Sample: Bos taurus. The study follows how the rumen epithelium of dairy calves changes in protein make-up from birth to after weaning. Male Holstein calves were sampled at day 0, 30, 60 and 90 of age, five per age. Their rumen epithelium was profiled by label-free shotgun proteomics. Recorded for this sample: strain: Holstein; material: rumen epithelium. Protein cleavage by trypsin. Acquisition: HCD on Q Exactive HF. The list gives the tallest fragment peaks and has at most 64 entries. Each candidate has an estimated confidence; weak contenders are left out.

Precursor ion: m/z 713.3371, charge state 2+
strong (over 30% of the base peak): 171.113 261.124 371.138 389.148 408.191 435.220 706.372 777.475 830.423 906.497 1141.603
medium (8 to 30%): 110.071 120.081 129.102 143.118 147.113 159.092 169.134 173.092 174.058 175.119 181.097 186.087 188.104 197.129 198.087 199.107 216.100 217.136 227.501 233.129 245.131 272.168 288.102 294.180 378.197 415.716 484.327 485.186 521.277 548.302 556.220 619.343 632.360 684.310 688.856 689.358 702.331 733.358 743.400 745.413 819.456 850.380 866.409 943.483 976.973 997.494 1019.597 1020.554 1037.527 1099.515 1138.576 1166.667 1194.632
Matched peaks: 129.102 [y1-H2O] | 147.113 [y1] | 174.058 [b1] | 288.102 [b2] | 371.138 [b3-H2O] | 378.197 [y4] | 389.148 [b3] | 435.220 [y5] | 548.302 [y6] | 619.343 [y7] | 706.372 [y8] | 819.456 [y9] | 906.497 [y10] | 1037.527 [y11] | 1138.576 [y12]
Call: [+42.0106]-MNTMSISALGGSSK, 99%
PTMs: acetylation on the N-terminus
Monoisotopic mass: 1424.6640 Da
Cleavages seen: 11 of 13
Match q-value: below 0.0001
Protein's organism: Bos taurus
Order not shown by the fragments: G11-S13